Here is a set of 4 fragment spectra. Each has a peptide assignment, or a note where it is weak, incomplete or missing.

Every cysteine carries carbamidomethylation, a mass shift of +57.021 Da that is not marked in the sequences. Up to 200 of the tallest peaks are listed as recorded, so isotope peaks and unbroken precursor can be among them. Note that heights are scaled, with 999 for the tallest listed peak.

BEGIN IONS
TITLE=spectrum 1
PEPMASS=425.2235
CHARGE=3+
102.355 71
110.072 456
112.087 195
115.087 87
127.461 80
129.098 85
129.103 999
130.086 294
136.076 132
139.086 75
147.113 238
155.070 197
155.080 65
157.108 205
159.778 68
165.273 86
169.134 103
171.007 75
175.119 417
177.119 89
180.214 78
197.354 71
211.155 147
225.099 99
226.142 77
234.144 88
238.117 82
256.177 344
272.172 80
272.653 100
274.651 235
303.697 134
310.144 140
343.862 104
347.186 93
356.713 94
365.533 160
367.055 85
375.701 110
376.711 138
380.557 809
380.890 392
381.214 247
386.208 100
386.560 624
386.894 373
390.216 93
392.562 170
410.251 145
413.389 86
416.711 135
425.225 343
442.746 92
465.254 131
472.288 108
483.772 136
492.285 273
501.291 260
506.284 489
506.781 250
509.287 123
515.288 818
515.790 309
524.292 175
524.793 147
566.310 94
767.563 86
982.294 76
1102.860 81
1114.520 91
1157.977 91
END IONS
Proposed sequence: RVPGS(+79.97)SGRLHK (confidence 0.55) / RVPGSS(+79.97)GRLHK (confidence 0.40)
Precursor neutral mass: 1272.649 Da
Peak annotations, taking the likeliest candidate: H immonium (110.07) | R-NH3 immonium (112.09) | y1-H2O (129.10) | y1-NH3 (130.09) | y1 (147.11) | b3^2+ (177.12) | b2 (256.18) | b8-H3PO4^2+ (390.22) | precursor-H3PO4^3+ (392.56) | b4 (410.25) | precursor^3+ (425.23) | b10-H3PO4^2+ (515.29) | b10-H3PO4^2+ M+1 (515.79) | b6-H3PO4 (566.31)

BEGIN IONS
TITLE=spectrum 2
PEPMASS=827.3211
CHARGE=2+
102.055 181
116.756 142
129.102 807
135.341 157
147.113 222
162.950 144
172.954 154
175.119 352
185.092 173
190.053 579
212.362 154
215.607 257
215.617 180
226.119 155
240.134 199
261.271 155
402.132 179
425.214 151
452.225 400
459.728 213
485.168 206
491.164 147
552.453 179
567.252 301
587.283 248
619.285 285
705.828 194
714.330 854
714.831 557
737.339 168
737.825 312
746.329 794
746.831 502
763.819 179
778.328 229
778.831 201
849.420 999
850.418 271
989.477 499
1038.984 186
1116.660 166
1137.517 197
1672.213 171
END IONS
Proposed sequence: (+42.01)-M(+15.99)ETM(+15.99)AS(+79.97)PGKDNYR (confidence 0.99)
Calculated mass: 1652.6212 Da | Error: +3.9 ppm | Matched intensity: 38% | Backbone bonds with an ion: 5 of 12 | Precursor neutral mass: 1652.628 Da
Peak annotations: E immonium (102.06) | y1 (175.12) | b1 (190.05) | b3-H2O (402.13) | y7^2+ (425.21) | y3 (452.23) | y8-H3PO4^2+ (459.73) | y4 (567.25) | y11-H3PO4^2+ (619.29) | precursor-H3PO4^2+ (778.33) | precursor-H3PO4^2+ M+1 (778.83) | y7 (849.42) | y7 M+1 (850.42) | y9-H3PO4 (989.48)

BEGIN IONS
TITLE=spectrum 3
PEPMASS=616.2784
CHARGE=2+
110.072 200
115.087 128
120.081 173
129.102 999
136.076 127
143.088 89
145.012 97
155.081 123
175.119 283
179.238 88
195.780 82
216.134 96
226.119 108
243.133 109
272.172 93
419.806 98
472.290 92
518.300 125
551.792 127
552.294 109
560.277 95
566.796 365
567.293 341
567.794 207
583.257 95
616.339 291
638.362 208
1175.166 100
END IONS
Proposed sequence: unassigned
Precursor neutral mass: 1230.542 Da

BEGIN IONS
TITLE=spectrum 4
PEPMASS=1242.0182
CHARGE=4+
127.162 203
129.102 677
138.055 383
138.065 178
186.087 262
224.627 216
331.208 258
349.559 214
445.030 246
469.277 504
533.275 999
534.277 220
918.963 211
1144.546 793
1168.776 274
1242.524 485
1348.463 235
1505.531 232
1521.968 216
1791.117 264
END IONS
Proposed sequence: not identified
Precursor neutral mass: 4964.044 Da

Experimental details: The specimen is from Homo sapiens. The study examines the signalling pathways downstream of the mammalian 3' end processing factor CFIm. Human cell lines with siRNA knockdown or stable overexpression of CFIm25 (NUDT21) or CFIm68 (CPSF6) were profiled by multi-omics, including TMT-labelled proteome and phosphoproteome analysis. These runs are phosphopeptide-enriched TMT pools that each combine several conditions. Acquisition was done on Q Exactive HF.